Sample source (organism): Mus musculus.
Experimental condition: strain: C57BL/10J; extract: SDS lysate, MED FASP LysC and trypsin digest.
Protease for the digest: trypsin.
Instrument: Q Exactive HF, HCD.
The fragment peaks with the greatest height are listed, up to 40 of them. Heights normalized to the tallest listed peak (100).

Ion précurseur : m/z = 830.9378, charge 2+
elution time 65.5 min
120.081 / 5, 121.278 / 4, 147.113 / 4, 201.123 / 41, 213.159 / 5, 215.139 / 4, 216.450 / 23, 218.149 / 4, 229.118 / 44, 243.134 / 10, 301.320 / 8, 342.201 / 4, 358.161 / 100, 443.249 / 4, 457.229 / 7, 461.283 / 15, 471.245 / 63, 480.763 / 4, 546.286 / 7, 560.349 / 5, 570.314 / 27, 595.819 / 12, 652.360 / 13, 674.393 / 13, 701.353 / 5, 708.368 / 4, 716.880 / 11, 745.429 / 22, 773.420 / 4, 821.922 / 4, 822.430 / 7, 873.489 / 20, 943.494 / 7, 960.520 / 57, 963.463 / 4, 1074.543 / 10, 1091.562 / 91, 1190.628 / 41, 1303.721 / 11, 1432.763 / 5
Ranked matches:
* DIELVMSQANVSRAK	99%
Mods: none | Elemental formula: C69H121N21O24S | Mass error: -0.2 ppm | Matched intensity: 93% | Bonds covered: 13 of 14 | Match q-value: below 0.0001 | Protein match: Nascent polypeptide-associated complex subunit alpha (Naca, Q60817) | Order not shown by the fragments: S12-R13
Annotated peaks: y1 at 147.113, a2 at 201.123, internal LV at 213.159, internal IE-CO at 215.139, y2 at 218.149, b2 at 229.118, internal IE at 243.134, internal ELV at 342.201, b3 at 358.161, a4 at 443.249, y4 at 461.283, b4 at 471.245, y9 2+ at 480.763, y10 2+ at 546.286, y5 at 560.349, b5 at 570.314, y11 2+ at 595.819, y12 2+ at 652.360, y6 at 674.393, b6 at 701.353, y13-NH3 2+ at 708.368, y13 2+ at 716.880, y7 at 745.429, y14 2+ at 773.420, precursor-NH3 2+ at 822.430, y8 at 873.489, y9-NH3 at 943.494, y9 at 960.520, y10-NH3 at 1074.543, y10 at 1091.562, y11 at 1190.628, y12 at 1303.721, y13 at 1432.763